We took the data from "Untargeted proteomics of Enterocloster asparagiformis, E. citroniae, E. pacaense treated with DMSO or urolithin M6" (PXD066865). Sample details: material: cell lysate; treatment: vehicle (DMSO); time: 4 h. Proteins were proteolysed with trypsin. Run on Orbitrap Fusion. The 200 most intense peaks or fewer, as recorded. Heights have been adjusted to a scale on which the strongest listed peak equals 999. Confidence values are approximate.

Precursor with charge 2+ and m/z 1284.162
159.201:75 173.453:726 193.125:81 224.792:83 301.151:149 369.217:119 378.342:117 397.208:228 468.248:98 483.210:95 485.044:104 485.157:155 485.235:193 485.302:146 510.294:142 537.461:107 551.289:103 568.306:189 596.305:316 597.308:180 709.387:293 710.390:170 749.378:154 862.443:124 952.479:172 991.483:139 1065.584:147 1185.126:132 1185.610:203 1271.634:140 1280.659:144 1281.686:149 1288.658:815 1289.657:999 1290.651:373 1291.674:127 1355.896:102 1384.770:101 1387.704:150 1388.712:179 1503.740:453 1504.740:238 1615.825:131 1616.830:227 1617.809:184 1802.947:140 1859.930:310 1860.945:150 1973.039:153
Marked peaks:
y7	862.443
y8 +E	991.483
y11 +PSL	1288.658
y12 +V	1387.704
y14 +ID	1615.825
b6	483.210
b7 +I	596.305
b8 +I	709.387
b10 +GW	952.479
b11 +I	1065.584
y11-NH3	1271.634
a7	568.306
int(PEGI)	397.208
int(PEGII)	510.294
b7 isotope	597.308
b8 isotope	710.390
y11 isotope	1289.657
y11 2nd isotope	1290.651
y12 isotope	1388.712
y14 isotope	1616.830
Likeliest peptide: AGAPEGIIGWIDVPSLELTNEVMR
Conf.: 90%
Modifications: none
Elemental formula: C114H183N29O36S
Calculated monoisotopic mass: 2566.3101 Da
Explained intensity: 51%
Backbone bonds with an ion: 9 of 23
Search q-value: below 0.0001
Precursor neutral mass: 2566.309 Da
Order not fixed by the main ion series: A1-G6, G9-W10, P14-L16, L18-R24